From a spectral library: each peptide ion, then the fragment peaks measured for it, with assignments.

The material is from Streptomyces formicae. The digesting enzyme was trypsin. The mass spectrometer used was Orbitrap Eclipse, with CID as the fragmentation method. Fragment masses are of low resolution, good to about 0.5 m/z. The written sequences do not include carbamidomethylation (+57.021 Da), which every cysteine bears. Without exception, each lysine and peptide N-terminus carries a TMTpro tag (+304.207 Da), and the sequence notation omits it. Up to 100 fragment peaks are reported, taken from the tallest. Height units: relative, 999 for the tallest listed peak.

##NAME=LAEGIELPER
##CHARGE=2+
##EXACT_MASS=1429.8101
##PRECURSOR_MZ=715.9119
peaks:
230.17  17
304.10  13
305.17  27
366.20  16
384.14  98 (y3-NH3)
390.25  60 (a1)
401.18  92 (y3)
418.32  243 (b1)
451.27  27
489.38  86 (b2)
497.13  20
514.30  548 (y4)
515.28  42 (y4 isotope)
516.39  15
517.20  18
564.44  13
581.61  14
588.29  13
595.82  13
618.44  251 (b3)
642.90  46
643.35  50 (y5)
644.81  35
651.76  32
655.85  76
659.11  34
663.40  60
672.36  30
675.30  61 (b4)
680.42  89
680.90  104
681.33  103
689.54  32
689.94  28
695.00  57
695.52  30
697.82  27
698.26  42
699.29  27
701.80  47
702.34  26
704.04  13
706.99  193 (parent-H2O^2)
707.63  26
736.85  38
737.37  24
756.34  18
760.34  15
765.87  19
766.55  14
770.52  22 (b5-H2O)
787.34  17
788.45  106 (b5)
789.49  13 (b5 isotope)
813.45  255 (y7)
814.30  19 (y7 isotope)
814.70  15
815.24  16
829.23  17
856.43  20
858.41  19
889.58  15
902.56  17
917.01  23
917.52  577 (b6)
918.52  70 (b6 isotope)
924.39  17
942.49  111 (y8)
992.80  16
993.74  15
994.51  20
995.97  18
996.57  13
1002.68  18
1012.58  16
1013.50  369 (y9)
1013.94  27
1014.46  59
1030.58  379 (b7)
1031.50  44 (b7 isotope)
1032.00  13
1126.62  52
1178.59  13
1201.62  130
1256.70  158 (b9)
1257.65  54 (b9 isotope)
1258.66  27
1269.64  66
1270.66  147
1271.62  70
1272.71  102
1273.72  113
1274.37  22
1274.70  459
1275.66  999
1276.67  253
1277.62  27
1302.65  23
1303.58  50
1304.65  18
Certainty: very high, 99%

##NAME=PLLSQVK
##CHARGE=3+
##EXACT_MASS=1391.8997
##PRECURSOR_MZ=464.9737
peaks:
198.08  34
216.06  103
275.68  43 (y2^2)
299.64  23
314.72  202 (b3^2)
315.25  35
329.15  13
330.77  29
339.59  84
340.12  10
348.85  17
349.32  147 (b4-H2O^2)
357.68  50
358.21  189 (b4^2)
358.72  52
366.71  32
374.16  12
374.71  40
375.17  13
383.16  85 (y4^2)
383.70  25
388.24  18
391.17  19
391.61  12
412.72  21
413.27  280 (b5-H2O^2)
413.81  76
420.84  25
422.26  186 (b5^2)
422.79  48
439.70  19
447.31  14
449.36  11
450.19  44
451.32  999 (y1)
451.88  25
452.32  104
453.37  128
455.81  37
456.31  14
459.00  31
471.77  259 (b6^2)
472.34  64
492.36  13
515.35  104 (b2)
516.29  11 (b2 isotope)
549.34  12
550.37  270 (y2)
550.92  11
551.37  43
565.83  18
598.28  14
628.45  282 (b3)
629.41  56 (b3 isotope)
630.25  42
630.81  17
678.40  13
697.39  15
715.51  59 (b4)
769.36  14
771.22  11
772.41  20
843.52  157 (b5)
844.49  41 (b5 isotope)
Certainty: very high, 98%